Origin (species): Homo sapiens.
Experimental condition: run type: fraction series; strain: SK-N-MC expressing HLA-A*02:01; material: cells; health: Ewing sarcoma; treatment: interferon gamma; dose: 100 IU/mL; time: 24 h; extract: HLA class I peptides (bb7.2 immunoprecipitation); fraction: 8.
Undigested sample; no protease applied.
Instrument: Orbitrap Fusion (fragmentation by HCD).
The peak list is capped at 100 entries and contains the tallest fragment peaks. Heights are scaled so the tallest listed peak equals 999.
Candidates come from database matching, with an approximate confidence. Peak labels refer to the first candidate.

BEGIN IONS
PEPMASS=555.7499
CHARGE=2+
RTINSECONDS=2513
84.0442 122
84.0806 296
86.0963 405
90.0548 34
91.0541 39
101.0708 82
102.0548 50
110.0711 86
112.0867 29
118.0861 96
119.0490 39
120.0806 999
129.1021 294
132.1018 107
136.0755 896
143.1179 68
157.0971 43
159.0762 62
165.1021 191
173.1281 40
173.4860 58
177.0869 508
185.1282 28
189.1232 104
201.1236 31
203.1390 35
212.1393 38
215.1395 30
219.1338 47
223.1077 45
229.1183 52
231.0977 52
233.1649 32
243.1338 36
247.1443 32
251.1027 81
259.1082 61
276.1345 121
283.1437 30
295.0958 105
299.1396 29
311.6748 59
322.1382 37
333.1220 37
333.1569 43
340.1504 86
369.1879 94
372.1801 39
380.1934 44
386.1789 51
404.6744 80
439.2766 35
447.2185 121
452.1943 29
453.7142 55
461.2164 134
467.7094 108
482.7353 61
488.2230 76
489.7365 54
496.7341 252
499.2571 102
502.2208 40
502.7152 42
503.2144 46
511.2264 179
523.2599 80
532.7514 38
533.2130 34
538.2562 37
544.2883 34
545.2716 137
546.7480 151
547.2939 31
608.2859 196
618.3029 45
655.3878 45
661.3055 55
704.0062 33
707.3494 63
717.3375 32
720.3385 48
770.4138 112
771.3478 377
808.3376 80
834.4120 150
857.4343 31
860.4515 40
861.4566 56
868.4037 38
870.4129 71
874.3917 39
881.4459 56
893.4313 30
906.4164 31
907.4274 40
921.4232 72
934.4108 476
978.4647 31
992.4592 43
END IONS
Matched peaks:
90.0548,y1
177.0869,y2
340.1504,y3
503.2144,y4
276.1345,b2
333.1569,b3
461.2164,b4
608.2859,b5
771.3478,b6
386.1789,b6^2
934.4108,b7
467.7094,b7^2
511.2264,b8^2
159.0762,y2-18
322.1382,y3-18
212.1393,b2-64
259.1082,b2-17
544.2883,b5-64
707.3494,b6-64
870.4129,b7-64
502.2208,b8-18^2
502.7152,b8-17^2
906.4164,a7
546.7480,parent-18^2
223.1077,internal YS-28
251.1027,internal YS
333.1220,internal M[+15.9949]GQ
84.0442,imm(Q-17)
84.0806,imm(K-17)
101.0708,imm(Q)
120.0806,imm(F)
136.0755,imm(Y)
Proposed peptide: KM[+15.9949]GQFYYSA
Confidence: 99%
Other possibilities: none
Modified residues: oxidation on M2
Elemental formula: C51H71N11O15S
Calculated monoisotopic mass: 1109.4852 Da
Explained intensity: 54%
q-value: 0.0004
Protein: Intraflagellar transport protein 56 (IFT56, A0AVF1)
Residues whose order the peaks leave open: K1-M2